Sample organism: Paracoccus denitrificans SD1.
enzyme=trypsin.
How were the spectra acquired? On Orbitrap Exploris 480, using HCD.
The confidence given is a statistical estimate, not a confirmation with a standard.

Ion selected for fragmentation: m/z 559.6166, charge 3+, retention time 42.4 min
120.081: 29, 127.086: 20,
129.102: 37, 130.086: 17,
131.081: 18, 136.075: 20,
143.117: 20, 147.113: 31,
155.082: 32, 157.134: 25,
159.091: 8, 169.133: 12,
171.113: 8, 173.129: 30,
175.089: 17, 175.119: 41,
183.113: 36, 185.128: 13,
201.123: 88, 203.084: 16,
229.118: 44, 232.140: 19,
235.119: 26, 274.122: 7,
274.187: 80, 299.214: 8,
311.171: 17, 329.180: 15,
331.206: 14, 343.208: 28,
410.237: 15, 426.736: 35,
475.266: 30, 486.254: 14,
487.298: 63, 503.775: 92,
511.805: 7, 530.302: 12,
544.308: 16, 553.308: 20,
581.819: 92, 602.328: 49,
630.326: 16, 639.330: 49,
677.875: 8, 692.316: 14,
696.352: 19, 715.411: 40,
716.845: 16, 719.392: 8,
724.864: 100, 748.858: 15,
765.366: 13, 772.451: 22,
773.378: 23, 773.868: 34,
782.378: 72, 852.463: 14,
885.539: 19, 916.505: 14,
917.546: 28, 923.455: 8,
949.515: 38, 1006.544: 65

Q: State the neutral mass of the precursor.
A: 1675.828 Da, obtained as 3 × (m/z − 1.00728).

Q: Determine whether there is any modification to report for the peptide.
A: Yes, as follows: deamidation on N12.

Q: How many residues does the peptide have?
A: It contains 17 residues.

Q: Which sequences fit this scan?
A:
1. LDGNDGVGPHLN(+0.98)GVVGR [very high]

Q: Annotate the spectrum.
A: 724.86 (y15++); 581.82 (y12++); 503.78 (y10++); 201.12 (a2); 782.38 (y16++); 1006.54 (y10); 487.30 (y5); 639.33 (y13++); 602.33 (y6); 229.12 (b2); 175.12 (y1); 715.41 (y7); 949.52 (y9); 426.74 (y8++); 773.87 (y16-NH3++); 155.08 (int(GP)); 475.27 (y9++); 235.12 (int(PH)); 773.38 (y16-H2O++); 553.31 (y11++); 127.09 (int(GP-CO)); 696.35 (y14++); 232.14 (y2); 311.17 (int(GVGP)); 630.33 (y13-H2O++); 331.21 (y3); 852.46 (y8)

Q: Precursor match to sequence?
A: m/z calculated: 559.6165. Resulting error: +0.1 ppm.

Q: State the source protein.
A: Cytochrome c-552 (cycM, P54820), residues 96 to 112.

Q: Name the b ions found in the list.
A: b2.